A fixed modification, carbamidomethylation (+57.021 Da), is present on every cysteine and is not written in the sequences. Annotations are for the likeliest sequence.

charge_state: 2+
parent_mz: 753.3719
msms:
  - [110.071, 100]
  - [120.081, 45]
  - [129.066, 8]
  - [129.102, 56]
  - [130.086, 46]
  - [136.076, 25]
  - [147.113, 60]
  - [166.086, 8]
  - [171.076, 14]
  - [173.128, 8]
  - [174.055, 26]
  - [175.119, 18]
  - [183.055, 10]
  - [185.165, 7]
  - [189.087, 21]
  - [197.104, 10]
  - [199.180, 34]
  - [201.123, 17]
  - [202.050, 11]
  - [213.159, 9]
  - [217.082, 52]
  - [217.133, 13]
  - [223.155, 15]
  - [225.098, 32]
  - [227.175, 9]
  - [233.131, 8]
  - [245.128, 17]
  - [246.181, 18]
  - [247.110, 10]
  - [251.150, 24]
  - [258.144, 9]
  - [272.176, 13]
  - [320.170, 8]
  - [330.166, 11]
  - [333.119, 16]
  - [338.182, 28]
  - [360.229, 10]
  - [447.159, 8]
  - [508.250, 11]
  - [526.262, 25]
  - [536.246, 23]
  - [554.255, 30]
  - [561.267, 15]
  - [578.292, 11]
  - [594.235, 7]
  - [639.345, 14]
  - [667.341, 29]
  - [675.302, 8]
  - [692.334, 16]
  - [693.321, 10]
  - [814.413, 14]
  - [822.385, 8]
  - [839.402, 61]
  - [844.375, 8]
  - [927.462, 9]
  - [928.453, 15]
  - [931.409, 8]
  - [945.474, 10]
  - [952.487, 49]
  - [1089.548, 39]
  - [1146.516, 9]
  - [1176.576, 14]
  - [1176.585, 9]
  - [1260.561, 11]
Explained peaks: 147.113 -> y1 +K | 246.181 -> y2 +V | 578.292 -> y4 +W(+31.99)N | 692.334 -> y5 +N | 839.402 -> y6 +F | 952.487 -> y7 +L | 1089.548 -> y8 +H | 1176.576 -> y9 +S | 217.082 -> b2 +TD | 330.166 -> b3 +L | 554.255 -> b5 +SH | 667.341 -> b6 +L | 814.413 -> b7 +F | 928.453 -> b8 +N | 1146.516 -> b9 +W(+31.99) | 1260.561 -> b10 +N | 129.102 -> y1-H2O | 130.086 -> y1-NH3 | 561.267 -> y4-NH3 | 675.302 -> y5-NH3 | 822.385 -> y6-NH3 | 536.246 -> b5-H2O | 189.087 -> a2 | 526.262 -> a5 | 639.345 -> a6 | 173.128 -> int(LS-CO) | 197.104 -> int(SH-CO) | 201.123 -> int(LS) | 223.155 -> int(HL-CO) | 225.098 -> int(SH) | 251.150 -> int(HL) | 320.170 -> int(LSH-H2O) | 333.119 -> int(NW(+31.99)) | 338.182 -> int(LSH) | 447.159 -> int(NW(+31.99)N) | 110.071 -> Imm-H | 120.081 -> Imm-F
Top hit: TDLSHLFNW(+31.99)NVK
Posterior probability: 0.90
Bond coverage: 10 of 11
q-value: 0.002
Precursor neutral mass: 1504.729 Da

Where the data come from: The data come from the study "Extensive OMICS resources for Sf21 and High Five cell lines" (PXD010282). Species in the dataset: Spodoptera frugiperda and Trichoplusia ni. Sample details: strain: Sf21; material: cells; extract: tryptic peptides, high pH reversed-phase prefractionated; method: MaxQuant Andromeda peak list, HCD FTMS. The digest was prepared with trypsin. Where isotope peaks gave a fragment's charge, it was converted to its singly charged m/z.